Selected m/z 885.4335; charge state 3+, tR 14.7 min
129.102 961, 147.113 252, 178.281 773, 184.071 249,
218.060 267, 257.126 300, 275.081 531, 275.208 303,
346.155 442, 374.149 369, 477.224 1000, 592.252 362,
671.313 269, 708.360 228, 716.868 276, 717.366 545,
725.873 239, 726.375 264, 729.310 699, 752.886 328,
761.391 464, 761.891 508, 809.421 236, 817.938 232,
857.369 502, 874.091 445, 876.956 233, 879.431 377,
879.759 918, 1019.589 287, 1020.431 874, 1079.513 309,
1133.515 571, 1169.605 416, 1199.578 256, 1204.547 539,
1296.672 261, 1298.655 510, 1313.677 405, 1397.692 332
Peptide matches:
#1 QQLQTTRQELSHALYQHDAAC[Carbamidomethyl]R (probable, 90%)
Mods: carbamidomethylation on C21; Molecular formula: C110H176N38O37S; Calculated mass: 2653.2779 Da; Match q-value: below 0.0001; Organism: Mus musculus; Observed mass: 2653.279 Da; Order taken from the database: L3-S11, A19-R22
Peak assignments:
477.224: y4
592.252: y5
729.310: y6
857.369: y7
1020.431: y8
1133.515: y9
1204.547: y10
671.313: y11 2+
1199.578: y20 2+
257.126: b2
1313.677: b11
725.873: b12 2+
761.391: b13 2+
817.938: b14 2+
1296.672: b11-NH3
716.868: b12-H2O 2+
717.366: b12-NH3 2+
752.886: b13-NH3 2+
809.421: b14-NH3 2+
879.431: p-H2O 3+
879.759: p-NH3 3+
726.375: b12 2+ isotope
761.891: b13 2+ isotope

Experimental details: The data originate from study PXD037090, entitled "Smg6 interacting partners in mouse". Sample organism: Mus musculus. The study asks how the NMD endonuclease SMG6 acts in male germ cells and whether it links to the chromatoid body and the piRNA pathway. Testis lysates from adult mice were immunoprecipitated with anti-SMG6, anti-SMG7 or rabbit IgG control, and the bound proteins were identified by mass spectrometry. Experimental condition: material: chromatoid body from testis; genotype: control (Smg6 floxed, Ngn3-Cre negative); extract: DDX4 immunoprecipitation (chromatoid body isolation). Digestion protease: trypsin. Tandem mass spectra were obtained on LTQ Orbitrap Elite by means of HCD fragmentation.